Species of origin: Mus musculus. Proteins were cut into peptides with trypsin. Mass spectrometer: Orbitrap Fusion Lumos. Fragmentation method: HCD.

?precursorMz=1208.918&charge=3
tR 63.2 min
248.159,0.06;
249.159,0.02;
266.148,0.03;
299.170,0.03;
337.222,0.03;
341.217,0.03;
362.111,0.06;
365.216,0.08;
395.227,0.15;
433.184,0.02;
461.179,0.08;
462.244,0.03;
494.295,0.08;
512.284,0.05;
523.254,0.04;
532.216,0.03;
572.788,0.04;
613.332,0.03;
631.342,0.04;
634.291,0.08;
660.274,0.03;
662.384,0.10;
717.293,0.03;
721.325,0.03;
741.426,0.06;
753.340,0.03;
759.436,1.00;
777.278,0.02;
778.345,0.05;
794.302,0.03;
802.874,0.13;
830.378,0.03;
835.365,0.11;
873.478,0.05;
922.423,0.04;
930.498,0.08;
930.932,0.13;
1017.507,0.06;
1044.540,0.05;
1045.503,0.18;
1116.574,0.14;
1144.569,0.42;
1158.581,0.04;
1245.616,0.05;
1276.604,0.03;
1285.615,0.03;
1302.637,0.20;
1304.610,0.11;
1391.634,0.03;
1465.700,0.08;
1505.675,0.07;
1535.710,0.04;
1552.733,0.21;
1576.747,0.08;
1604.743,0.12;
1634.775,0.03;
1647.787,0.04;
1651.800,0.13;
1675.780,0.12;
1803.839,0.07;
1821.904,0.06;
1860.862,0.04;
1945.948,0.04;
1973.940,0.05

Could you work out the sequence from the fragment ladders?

Neutral precursor mass: 3623.732 Da, from m/z 1208.918 at charge 3+.

Here is the y series, read from the C-terminus and starting from water plus a proton (19.018):
y2 248.159: +229.141 = maybe K + T; order not shown
y3 395.227: +147.068 = F
y4 494.295: +99.068 = V
y6 662.384: +168.089 = maybe A + P; order not shown
y7 759.436: +97.052 = P
y8 873.478: +114.042 = N
y9 930.498: +57.020 = G
y10 1044.540: +114.042 = N
y11 1158.581: +114.041 = N
y12 1245.616: +87.035 = S
y13 1302.637: +57.021 = G
y14 1465.700: +163.063 = Y
y15 1552.733: +87.033 = S
y16 1651.800: +99.067 = V
y18 1821.904: +170.104 = maybe A + V, or G + L/I; order not shown
MH+ minus the last y ion: 1802.84 = a gap (residues unknown)

The b ions, taken from the N-terminus, build up from a proton (1.007):
b? 462.244: +461.237 = a gap (residues unknown)
b? 634.291: +172.047 = maybe D + G; order not shown
b? 721.325: +87.034 = S
b? 778.345: +57.020 = G
b? 835.365: +57.020 = G
b? 1045.503: +210.138 = maybe L/I + P; order not shown
b? 1144.569: +99.066 = V
b? 1304.610: +160.041 = C(+57.02)
b? 1391.634: +87.024 = S
b? 1505.675: +114.041 = N
b? 1604.743: +99.068 = V
b? 1675.780: +71.037 = A
b? 1803.839: +128.059 = Q
b? 1860.862: +57.023 = G
b? 1973.940: +113.078 = L/I

Partial sequence: <461.237><172.047>SGG<210.138>VC[Carbamidomethyl]SNVAQGLVSYGSNNGNP<168.089>VF<229.141>. I and L are not distinguished.

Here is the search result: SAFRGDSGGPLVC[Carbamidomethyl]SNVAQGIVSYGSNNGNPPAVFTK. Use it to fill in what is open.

- SAFR: calculated 461.239, observed 461.237
- GD: calculated 172.048, observed 172.047
- PL: calculated 210.137, observed 210.138
- PA: calculated 168.090, observed 168.089
- TK: calculated 229.143, observed 229.141
Calculated mass 3623.743 Da; observed 3623.732 Da.

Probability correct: 0.99
Ions assigned: y7 (759.436), b12 (1144.569), y15 (1552.733), y13 (1302.637), b11 (1045.503), y3 (395.227), a12 (1116.574), b19 2+ (930.932), y16 (1651.800), b16 2+ (802.874), b16 (1604.743), b17 (1675.780), b13 (1304.610), b9 (835.365), y6 (662.384), b6 (634.291), y4 (494.295), y9 (930.498), y14 (1465.700), int(PPAV) (365.216), a16 (1576.747), int(VC[Carbamidomethyl]SN) (461.179), b18 (1803.839), b15 (1505.675), y2 (248.159), y7-H2O (741.426), a11 (1017.507), y18 (1821.904), int(C[Carbamidomethyl]SN) (362.111), y10 (1044.540), y8 (873.478), y12 (1245.616), int(PPAVF) (512.284), b8 (778.345), b20 (1973.940), y15-NH3 (1535.710), y11 (1158.581), b19-NH3 2+ (922.423), b12 2+ (572.788), a17 (1647.787), b11 2+ (523.254), b19 (1860.862), a20 (1945.948), b14 (1391.634), int(PPA) (266.148), int(VAQ) (299.170), y13-NH3 (1285.615), y16-NH3 (1634.775), int(PPAVFT) (613.332), b7 (721.325), b4 (462.244), a13 (1276.604), b15 2+ (753.340)